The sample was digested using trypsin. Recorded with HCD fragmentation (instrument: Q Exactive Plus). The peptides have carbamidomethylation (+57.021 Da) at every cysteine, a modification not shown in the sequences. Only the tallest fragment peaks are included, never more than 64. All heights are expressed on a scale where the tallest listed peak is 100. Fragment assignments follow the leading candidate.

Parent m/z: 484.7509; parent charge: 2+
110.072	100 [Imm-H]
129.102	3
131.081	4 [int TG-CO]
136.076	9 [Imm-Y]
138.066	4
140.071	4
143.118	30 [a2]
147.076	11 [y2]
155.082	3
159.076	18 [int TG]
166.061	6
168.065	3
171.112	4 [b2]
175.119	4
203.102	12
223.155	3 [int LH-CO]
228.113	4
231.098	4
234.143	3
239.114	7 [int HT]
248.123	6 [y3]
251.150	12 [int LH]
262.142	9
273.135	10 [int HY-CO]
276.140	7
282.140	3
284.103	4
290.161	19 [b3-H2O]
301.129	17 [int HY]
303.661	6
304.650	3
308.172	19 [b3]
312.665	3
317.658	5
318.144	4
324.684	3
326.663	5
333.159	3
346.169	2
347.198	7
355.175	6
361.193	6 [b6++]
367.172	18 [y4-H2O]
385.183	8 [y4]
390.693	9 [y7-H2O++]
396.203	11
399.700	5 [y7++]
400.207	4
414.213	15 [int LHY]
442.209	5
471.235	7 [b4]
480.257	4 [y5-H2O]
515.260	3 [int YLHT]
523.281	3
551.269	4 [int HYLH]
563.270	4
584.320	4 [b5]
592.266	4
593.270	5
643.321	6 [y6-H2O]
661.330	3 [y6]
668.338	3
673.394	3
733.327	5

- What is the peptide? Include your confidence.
  GLHYLHTGA (prob. 99%)

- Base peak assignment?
  Peak m/z 110.072 -> Imm-H: the immonium ion of histidine.

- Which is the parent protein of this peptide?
  Receptor-like protein kinase FERONIA (FER, Q9SCZ4), residues 645 to 653; the same sequence is also encoded elsewhere (other genes: 17).